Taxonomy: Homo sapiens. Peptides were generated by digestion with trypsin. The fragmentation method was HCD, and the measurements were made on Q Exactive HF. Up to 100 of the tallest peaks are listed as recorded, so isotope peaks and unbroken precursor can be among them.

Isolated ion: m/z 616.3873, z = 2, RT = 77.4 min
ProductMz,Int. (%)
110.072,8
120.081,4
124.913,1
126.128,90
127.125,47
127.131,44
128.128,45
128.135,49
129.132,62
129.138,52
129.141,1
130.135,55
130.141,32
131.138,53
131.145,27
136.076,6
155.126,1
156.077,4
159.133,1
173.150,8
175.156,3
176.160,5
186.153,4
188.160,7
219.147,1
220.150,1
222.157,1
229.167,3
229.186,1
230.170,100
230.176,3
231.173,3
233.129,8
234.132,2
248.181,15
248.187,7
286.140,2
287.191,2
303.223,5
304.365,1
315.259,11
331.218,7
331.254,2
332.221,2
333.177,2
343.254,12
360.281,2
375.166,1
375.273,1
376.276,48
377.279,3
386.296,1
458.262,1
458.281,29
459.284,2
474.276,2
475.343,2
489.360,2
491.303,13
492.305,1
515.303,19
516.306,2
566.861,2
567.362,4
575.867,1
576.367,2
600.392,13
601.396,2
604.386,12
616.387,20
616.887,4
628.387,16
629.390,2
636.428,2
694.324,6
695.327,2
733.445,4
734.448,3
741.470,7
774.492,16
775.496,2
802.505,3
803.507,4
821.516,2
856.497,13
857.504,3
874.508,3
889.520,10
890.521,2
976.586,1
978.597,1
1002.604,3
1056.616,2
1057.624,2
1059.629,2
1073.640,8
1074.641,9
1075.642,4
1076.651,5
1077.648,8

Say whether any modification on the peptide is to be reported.
Yes. What should be reported: a TMT 6/10/11-plex tag on the N-terminus and a TMT 6/10/11-plex tag on K7.

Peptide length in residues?
7 amino acid residues.

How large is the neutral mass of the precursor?
1230.760 Da, from (m/z − 1.00728) × 2.

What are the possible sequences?
[TMT6plex]-IDGIIDK[TMT6plex]
Certainty: probable

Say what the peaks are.
230.170 whole tag, 126.128 tag reporter, 129.132 tag reporter, 130.135 tag reporter, 131.138 tag reporter, 129.138 tag reporter, 128.135 tag reporter, 376.276 y1, 127.125 tag reporter, 128.128 tag reporter, 127.131 tag reporter, 130.141 tag reporter, 458.281 b2, 131.145 tag reporter, 616.387 precursor^2, 515.303 b3, 774.492 y5, 628.387 b4, 856.497 b6, 600.392 a4, 491.303 y2, 604.386 y3, 343.254 b1, 315.259 a1, 889.520 y6, 741.470 b5, 616.887 precursor^2 13C, 377.279 y1 13C, 231.173 whole tag 13C, 857.504 b6 13C, 286.140 int. DGI, 775.496 y5 13C, 459.284 b2 13C, 890.521 y6 13C, 516.306 b3 13C, 629.390 b4 13C, 601.396 a4 13C, 474.276 y2-17, 129.141 tag reporter, 492.305 y2 13C